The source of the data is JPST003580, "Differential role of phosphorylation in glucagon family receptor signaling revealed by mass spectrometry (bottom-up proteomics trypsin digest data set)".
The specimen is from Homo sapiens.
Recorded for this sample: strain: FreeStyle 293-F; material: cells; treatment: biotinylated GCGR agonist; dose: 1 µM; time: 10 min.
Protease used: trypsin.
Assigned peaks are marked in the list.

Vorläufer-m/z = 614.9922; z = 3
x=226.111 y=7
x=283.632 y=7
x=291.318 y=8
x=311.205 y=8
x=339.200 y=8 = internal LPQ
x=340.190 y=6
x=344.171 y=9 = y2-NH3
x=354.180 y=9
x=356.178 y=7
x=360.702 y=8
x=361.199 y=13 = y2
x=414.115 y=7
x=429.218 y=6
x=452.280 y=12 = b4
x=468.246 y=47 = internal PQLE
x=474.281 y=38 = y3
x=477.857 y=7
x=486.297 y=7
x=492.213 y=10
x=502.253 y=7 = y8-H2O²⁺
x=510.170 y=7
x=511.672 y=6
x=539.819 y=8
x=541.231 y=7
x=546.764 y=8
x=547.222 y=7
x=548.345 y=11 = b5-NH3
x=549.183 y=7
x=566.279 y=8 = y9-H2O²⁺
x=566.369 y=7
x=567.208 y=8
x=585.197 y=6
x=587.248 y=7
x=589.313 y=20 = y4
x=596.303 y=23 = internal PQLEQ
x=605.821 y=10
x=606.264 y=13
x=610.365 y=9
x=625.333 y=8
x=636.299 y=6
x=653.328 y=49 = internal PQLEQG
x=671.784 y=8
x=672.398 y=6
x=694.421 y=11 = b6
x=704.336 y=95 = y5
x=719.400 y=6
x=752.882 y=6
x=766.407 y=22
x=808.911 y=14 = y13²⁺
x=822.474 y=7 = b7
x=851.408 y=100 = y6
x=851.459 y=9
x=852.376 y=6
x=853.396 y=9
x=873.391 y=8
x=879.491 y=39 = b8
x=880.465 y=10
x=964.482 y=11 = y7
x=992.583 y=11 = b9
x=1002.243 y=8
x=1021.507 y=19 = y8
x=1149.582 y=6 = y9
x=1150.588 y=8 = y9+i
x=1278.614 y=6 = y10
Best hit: LLPQLEQGLFDDLWR 0.99
Mods: none; Formula: C86H131N21O24; Calculated mass: 1841.9676 Da; Precursor error: -6.9 ppm; Matched intensity: 64%; Bond coverage: 11 of 14; From protein: Stalled ribosome sensor GCN1 (GCN1, Q92616); Protein positions: 1816-1830; Organism: Homo sapiens